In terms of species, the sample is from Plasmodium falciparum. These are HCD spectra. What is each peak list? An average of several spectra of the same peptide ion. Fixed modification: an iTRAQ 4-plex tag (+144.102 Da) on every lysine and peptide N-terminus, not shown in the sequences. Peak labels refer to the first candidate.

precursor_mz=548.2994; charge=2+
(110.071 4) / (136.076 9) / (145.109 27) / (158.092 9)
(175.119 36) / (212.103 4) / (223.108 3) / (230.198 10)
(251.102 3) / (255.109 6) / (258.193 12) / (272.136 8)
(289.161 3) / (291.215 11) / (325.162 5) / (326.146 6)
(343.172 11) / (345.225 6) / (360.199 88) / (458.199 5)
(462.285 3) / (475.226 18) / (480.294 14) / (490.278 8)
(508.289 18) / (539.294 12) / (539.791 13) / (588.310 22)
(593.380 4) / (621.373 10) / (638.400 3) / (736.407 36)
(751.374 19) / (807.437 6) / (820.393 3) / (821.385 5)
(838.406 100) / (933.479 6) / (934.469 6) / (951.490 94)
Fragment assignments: y1 (175.119), y2 (289.161), y3 (360.199), y4 (475.226), y5 (588.310), y6 (751.374), y7 (838.406), b1 (258.193), b2 (345.225), b3 (508.289), b4 (621.373), b5 (736.407), b6 (807.437), y1-NH3 (158.092), y2-NH3 (272.136), y3-NH3 (343.172), y4-NH3 (458.199), y7-H2O (820.393), y7-NH3 (821.385), b3-H2O (490.278), a1 (230.198), a3 (480.294), a4 (593.380), prec-H2O^2+ (539.294), prec-NH3^2+ (539.791), internal SY-CO (223.108), internal SY (251.102), immonium Y (136.076), whole tag (145.109)
Putative peptide: LSYLDANR
Chance of being right: 99%
Other contenders: -
PTMs: only the fixed ones | Order not shown by the fragments: none